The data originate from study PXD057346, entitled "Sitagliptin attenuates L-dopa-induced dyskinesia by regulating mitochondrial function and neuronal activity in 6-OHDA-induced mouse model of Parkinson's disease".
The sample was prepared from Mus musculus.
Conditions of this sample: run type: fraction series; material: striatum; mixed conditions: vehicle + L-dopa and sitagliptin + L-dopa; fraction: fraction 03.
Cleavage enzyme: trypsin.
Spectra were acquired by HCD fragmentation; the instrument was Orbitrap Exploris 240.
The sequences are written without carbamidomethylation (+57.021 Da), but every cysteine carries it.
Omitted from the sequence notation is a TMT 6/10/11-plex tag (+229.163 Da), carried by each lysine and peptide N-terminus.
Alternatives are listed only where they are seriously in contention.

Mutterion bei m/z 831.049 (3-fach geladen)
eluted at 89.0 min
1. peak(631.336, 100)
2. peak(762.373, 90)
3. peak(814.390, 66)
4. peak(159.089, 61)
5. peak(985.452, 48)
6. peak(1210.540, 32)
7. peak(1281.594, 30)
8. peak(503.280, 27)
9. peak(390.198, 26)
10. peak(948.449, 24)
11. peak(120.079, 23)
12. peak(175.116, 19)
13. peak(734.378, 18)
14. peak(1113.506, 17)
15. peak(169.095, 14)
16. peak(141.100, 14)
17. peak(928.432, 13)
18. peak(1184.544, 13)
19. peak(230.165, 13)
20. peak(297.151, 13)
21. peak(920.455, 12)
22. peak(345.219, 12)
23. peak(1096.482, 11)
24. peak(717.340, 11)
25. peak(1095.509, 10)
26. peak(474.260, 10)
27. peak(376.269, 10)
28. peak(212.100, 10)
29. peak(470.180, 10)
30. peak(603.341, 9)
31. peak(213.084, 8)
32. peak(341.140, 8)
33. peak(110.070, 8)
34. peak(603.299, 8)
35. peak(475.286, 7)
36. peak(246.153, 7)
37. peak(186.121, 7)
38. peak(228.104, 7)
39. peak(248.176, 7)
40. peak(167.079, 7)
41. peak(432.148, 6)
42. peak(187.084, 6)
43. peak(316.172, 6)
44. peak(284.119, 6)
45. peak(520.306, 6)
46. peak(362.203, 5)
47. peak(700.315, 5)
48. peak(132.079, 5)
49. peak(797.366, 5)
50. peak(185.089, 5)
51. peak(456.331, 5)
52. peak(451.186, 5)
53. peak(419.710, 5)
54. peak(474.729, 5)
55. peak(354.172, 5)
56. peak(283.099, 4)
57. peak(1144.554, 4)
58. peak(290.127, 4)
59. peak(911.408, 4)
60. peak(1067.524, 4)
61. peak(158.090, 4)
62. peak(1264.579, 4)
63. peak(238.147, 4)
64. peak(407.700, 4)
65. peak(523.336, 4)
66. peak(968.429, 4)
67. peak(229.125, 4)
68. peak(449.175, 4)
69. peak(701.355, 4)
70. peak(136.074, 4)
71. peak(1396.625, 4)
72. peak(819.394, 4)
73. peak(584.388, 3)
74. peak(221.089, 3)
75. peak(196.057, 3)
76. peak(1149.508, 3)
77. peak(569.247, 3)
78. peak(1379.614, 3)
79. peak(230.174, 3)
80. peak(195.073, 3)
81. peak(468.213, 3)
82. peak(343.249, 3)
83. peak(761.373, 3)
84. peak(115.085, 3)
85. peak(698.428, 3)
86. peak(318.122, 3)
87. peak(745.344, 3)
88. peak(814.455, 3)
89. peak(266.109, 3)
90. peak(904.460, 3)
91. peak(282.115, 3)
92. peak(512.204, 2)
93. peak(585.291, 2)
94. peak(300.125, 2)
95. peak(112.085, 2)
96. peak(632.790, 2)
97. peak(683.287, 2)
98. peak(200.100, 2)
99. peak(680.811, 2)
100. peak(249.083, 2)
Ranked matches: {"CIQMWFDPAQGNPNEEVAR": "99%"}
Modifications: only the fixed ones | Molecular formula: C105[13C]4H164N29[15N]O33S2 | Calculated mass: 2490.1623 Da | Share of listed intensity explained: 83% | From protein: Folate receptor alpha (Folr1, P35846) | Neutral mass: 2490.125 Da | Stretches of unproven order: none
Assigned peaks:
ion	m/z
y1	175.116
y2	246.153
y3	345.219
y4	474.260
y5	603.299
y6	717.340
y7	814.390
y7(2+)	407.700
y8	928.432
y9	985.452
y10	1113.506
y11	1184.544
y12	1281.594
y13	1396.625
b1	390.198
b2	503.280
b3	631.336
b4	762.373
b5	948.449
b7	1210.540
y1-NH3	158.090
y2-NH3	229.125
y5-H2O	585.291
y6-NH3	700.315
y7-NH3	797.366
y8-NH3	911.408
y9-NH3	968.429
y10-H2O	1095.509
y10-NH3	1096.482
y12-NH3	1264.579
y12-NH3(2+)	632.790
b4-NH3	745.344
a1	362.203
a2	475.286
a3	603.341
a4	734.378
a5	920.455
int(PA-CO)	141.100
int(PA)	169.095
int(DP-CO)	185.089
int(AQ)	200.100
int(NP)	212.100
int(DP)	213.084
int(DPA)	284.119
int(MW-CO)	290.127
int(PAQ)	297.151
int(QGN)	300.125
int(MW)	318.122
int(PNE)	341.140
int(PAQG)	354.172
int(WFD)	449.175
int(PAQGN)	468.213
int(PNEE)	470.180
int(PNEEV)	569.247
immonium R-NH3	112.085
immonium F	120.079
immonium W	159.089
whole tag	230.165